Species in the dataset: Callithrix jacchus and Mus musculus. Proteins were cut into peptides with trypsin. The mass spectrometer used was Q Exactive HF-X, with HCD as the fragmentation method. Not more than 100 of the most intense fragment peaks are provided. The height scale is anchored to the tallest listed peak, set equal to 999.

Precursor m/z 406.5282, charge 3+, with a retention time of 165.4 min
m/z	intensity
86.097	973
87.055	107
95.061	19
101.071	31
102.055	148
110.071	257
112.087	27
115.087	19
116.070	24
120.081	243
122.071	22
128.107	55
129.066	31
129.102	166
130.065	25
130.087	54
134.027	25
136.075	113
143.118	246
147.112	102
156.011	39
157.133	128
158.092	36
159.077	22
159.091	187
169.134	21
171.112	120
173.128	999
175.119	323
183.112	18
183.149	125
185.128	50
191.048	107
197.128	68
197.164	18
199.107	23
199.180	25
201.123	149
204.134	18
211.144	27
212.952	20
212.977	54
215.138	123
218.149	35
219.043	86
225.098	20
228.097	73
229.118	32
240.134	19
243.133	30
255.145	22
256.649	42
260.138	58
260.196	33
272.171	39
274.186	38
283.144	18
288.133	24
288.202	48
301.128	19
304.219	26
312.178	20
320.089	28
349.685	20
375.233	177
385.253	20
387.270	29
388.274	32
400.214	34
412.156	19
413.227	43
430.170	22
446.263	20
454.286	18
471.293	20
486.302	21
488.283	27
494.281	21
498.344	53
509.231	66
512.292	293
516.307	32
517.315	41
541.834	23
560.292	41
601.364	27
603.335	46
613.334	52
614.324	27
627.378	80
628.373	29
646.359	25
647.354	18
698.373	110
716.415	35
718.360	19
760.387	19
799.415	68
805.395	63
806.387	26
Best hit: SLGC(cm)TWHSLR - secure
Error: -2.6 ppm
Matched intensity: 58%
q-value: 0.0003
Termini: one end was not made by the enzyme
Stretches of unproven order: S1-L2, G3-C4
Peak annotations:
m/z 86.097: imm(L/I)
m/z 110.071: imm(H)
m/z 112.087: imm(R-NH3)
m/z 143.118: LG-CO internal
m/z 158.092: y1-NH3
m/z 159.091: imm(W)
m/z 171.112: LG internal
m/z 173.128: a2
m/z 175.119: y1
m/z 183.112: b2-H2O
m/z 191.048: GC(cm)-CO internal
m/z 201.123: b2
m/z 219.043: GC(cm) internal
m/z 225.098: HS internal
m/z 240.134: b3-H2O
m/z 256.649: y4 2+
m/z 260.138: TW-CO internal
m/z 288.133: TW internal
m/z 288.202: y2
m/z 320.089: GC(cm)T internal
m/z 349.685: y5 2+
m/z 375.233: y3
m/z 400.214: y6 2+
m/z 494.281: y4-H2O
m/z 509.231: y8 2+
m/z 512.292: y4
m/z 698.373: y5
m/z 799.415: y6